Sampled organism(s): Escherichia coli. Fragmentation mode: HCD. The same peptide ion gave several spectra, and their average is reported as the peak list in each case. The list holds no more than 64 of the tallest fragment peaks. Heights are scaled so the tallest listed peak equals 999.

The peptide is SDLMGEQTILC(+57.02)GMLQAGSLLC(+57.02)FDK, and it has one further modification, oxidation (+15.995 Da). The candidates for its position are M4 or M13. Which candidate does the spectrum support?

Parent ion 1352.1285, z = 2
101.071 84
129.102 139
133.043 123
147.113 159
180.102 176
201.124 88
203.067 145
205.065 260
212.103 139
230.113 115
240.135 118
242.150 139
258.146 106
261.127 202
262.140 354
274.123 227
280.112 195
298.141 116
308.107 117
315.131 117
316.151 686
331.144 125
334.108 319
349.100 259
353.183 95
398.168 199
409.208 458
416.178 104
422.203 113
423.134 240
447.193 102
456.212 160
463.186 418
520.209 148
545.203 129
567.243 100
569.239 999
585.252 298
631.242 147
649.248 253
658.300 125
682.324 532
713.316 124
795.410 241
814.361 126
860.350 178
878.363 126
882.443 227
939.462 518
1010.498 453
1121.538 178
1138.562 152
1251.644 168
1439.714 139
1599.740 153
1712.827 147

A modification at M4 accounts for b(4) at 463.186, b(6) at 649.248 and y(14) at 1599.740, whereas one at M13 does not. The modification is located at M4, i.e. SDLM(+15.99)GEQTILC(+57.02)GMLQAGSLLC(+57.02)FDK.

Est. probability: 0.99
What each peak is:
147.113: y(1)
262.140: y(2)
409.208: y(3)
569.239: y(4)
682.324: y(5)
795.410: y(6)
882.443: y(7)
939.462: y(8)
1010.498: y(9)
1138.562: y(10)
1251.644: y(11)
1439.714: y(13)
1599.740: y(14)
1712.827: y(15)
203.067: b(2)
316.151: b(3)
463.186: b(4)
520.209: b(5)
649.248: b(6)
878.363: b(8)
129.102: y(1)-H2O
1121.538: y(10)-NH3
298.141: b(3)-H2O
456.212: b(5)-CH4SO
585.252: b(6)-CH4SO
631.242: b(6)-H2O
713.316: b(7)-CH4SO
814.361: b(8)-CH4SO
860.350: b(8)-H2O
201.124: internal SL
205.065: internal M(+15.99)G
212.103: internal QT-H2O
230.113: internal QT
240.135: internal GSL-H2O
242.150: internal LQ
258.146: internal GSL
261.127: internal LM(+15.99)
274.123: internal LC(+57.02)
280.112: internal C(+57.02)F-CO
308.107: internal C(+57.02)F
315.131: internal GEQ
331.144: internal LC(+57.02)G
334.108: internal M(+15.99)GE
349.100: internal C(+57.02)GM
416.178: internal GEQT
423.134: internal C(+57.02)FD
447.193: internal LM(+15.99)GE
101.071: immonium Q
133.043: immonium C(cam)